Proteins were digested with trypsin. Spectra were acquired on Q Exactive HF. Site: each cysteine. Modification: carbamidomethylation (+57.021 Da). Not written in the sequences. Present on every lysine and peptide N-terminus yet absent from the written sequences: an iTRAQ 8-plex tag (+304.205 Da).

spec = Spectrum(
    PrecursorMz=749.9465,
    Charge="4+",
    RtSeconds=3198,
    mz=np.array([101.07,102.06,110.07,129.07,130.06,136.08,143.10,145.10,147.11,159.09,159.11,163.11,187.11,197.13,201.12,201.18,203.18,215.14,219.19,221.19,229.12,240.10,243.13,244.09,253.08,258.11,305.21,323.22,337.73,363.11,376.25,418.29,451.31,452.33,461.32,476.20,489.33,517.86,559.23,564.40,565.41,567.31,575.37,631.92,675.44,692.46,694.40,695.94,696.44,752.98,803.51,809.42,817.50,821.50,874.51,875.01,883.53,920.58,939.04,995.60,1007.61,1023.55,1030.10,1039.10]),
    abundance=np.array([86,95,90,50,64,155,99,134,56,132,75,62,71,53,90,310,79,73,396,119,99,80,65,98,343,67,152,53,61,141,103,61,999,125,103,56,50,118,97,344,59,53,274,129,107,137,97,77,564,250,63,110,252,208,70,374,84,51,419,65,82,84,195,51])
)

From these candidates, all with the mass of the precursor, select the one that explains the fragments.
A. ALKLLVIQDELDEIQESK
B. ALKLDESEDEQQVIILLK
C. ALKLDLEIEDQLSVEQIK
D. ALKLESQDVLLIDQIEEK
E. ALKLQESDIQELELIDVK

(C)

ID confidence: high, 99%
Peak assignments:
451.31  y1
564.40  y2
692.46  y3
821.50  y4
920.58  y5
1007.61  y6
874.51  y17³⁺
376.25  b1
489.33  b2
461.32  b3²⁺
517.86  b4²⁺
575.37  b5²⁺
631.92  b6²⁺
696.44  b7²⁺
752.98  b8²⁺
817.50  b9²⁺
875.01  b10²⁺
939.04  b11²⁺
995.60  b12²⁺
1039.10  b13²⁺
675.44  y3-NH3
1030.10  b13-H2O²⁺
187.11  int(SV)
201.12  int(LS)
215.14  int(LE-CO)
229.12  int(LD)
240.10  int(EQ-H2O)
243.13  int(LE)
244.09  int(DQ)
258.11  int(EQ)
101.07  immonium Q
102.06  immonium E
305.21  cleaved tag